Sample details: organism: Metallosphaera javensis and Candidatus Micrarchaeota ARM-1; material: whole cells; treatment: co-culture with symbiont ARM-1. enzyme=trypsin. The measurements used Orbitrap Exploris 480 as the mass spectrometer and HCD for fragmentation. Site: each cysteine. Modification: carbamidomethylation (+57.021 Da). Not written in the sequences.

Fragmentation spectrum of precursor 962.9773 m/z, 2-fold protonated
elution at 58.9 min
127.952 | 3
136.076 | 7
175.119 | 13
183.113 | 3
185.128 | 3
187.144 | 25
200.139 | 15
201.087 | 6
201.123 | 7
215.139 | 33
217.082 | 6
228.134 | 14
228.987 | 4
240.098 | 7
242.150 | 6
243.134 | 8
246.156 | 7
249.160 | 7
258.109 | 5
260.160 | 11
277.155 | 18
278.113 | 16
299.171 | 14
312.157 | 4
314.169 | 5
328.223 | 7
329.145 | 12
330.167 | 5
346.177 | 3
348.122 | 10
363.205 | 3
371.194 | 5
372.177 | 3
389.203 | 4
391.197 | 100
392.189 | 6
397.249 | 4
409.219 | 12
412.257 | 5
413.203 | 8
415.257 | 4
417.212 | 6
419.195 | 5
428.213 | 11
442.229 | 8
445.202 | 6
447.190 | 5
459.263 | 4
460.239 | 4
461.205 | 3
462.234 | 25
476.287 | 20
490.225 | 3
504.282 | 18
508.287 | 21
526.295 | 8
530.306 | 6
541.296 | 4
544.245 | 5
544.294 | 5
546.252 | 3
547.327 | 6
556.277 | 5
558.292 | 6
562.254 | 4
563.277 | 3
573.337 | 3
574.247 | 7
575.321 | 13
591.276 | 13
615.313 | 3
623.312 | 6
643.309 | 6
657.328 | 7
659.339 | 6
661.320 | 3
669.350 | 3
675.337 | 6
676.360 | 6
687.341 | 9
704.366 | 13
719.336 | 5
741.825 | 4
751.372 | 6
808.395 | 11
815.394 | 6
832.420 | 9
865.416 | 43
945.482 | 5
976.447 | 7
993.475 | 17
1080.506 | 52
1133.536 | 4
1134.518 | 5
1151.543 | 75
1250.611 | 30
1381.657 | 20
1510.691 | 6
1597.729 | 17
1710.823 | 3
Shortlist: no reliable match